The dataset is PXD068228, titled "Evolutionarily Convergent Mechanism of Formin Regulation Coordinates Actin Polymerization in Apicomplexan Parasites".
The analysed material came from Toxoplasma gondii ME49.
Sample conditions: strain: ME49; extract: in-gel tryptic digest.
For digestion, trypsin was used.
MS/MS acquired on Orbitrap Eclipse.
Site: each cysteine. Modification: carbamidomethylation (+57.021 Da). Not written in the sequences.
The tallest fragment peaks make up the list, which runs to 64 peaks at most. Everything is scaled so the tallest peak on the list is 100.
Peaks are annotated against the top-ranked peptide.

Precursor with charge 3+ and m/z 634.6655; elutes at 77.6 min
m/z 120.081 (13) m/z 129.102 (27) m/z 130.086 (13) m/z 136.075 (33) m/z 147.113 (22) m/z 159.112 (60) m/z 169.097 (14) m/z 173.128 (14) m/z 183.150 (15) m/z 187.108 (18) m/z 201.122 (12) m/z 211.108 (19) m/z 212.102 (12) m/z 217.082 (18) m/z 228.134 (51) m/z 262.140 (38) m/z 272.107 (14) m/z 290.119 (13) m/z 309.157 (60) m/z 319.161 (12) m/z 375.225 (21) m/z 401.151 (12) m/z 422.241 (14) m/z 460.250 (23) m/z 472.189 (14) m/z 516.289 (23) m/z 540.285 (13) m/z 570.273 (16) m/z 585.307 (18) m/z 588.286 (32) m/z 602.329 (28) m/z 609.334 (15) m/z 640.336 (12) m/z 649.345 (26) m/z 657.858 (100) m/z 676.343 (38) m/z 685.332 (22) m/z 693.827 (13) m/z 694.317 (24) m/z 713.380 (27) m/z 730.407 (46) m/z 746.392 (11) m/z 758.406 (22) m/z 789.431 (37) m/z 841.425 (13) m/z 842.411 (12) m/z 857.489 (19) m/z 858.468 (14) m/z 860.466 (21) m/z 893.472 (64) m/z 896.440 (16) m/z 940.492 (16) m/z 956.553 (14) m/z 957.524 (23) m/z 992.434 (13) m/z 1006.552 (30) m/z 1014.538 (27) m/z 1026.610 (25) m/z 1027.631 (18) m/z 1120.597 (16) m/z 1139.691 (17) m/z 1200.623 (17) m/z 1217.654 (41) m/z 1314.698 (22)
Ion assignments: y1 +K 147.113; y2 +D 262.140; y3 +I 375.225; y6 +QQV 730.407; y7 +Y 893.472; y8 +L 1006.552; y9 +N 1120.597; y10 +P 1217.654; y10^2 609.334; y11 +P 1314.698; y11^2 657.858; b2 +VQ 228.134; b6 588.286; b7 +P 685.332; b9 +PN 896.440; y1-18 129.102; y1-17 130.086; y6-17 713.380; y10-17 1200.623; y11-17^2 649.345; b2-17 211.108; b6-18 570.273; int(AP) 169.097; int(PN) 212.102; int(MSA-18) 272.107; int(MSA) 290.119; int(PPN) 309.157; int(PPNL) 422.241; int(PPNLY) 585.307; Imm-Y 136.075
Best match: VQMSAAPPNLYQQVIDK [0.99]
Modified residues: none
Precursor error: +1.6 ppm
Explained intensity: 56%
Bonds covered: 10 of 16
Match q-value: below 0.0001
Source protein: Eukaryotic translation initiation factor 3 subunit E (TGME49_273520, A0A125YQR2)
Protein positions: 485-501
Precursor neutral mass: 1900.975 Da
Residues whose order the peaks leave open: V1-Q2, M3-A6, Q12-V14